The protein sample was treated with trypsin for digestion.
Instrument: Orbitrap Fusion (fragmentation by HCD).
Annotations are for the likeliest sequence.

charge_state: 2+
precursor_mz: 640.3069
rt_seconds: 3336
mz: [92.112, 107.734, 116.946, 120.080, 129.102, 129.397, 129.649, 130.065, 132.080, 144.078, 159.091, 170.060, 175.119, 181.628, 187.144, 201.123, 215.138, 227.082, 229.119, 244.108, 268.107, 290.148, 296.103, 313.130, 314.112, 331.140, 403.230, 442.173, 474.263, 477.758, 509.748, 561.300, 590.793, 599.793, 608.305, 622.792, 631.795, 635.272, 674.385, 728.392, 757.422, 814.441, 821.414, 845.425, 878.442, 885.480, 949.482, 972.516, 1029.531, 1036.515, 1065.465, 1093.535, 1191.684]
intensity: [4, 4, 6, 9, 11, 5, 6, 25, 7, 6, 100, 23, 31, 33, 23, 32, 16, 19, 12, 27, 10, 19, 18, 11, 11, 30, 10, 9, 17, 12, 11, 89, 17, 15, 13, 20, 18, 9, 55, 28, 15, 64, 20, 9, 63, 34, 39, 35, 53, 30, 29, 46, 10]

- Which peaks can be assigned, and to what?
  175.119 is y1 +R, 290.148 is y2 +D, 403.230 is y3 +I, 474.263 is y4 +A, 561.300 is y5 +S, 674.385 is y6 +I, 821.414 is y7 +M[+15.9949], 878.442 is y8 +G, 949.482 is y9 +A, 1036.515 is y10 +S, 1093.535 is y11 +G, 244.108 is b2 +WG, 331.140 is b3 +S, 757.422 is y7-64, 814.441 is y8-64, 885.480 is y9-64, 972.516 is y10-64, 509.748 is y10-18^2, 1029.531 is y11-64, 313.130 is b3-18, 631.795 is parent-17^2, 201.123 is IS internal, 229.119 is ID internal, 159.091 is Imm-W

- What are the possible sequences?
  - WGSAGM[+15.9949]ISAIDR (confidence 0.99)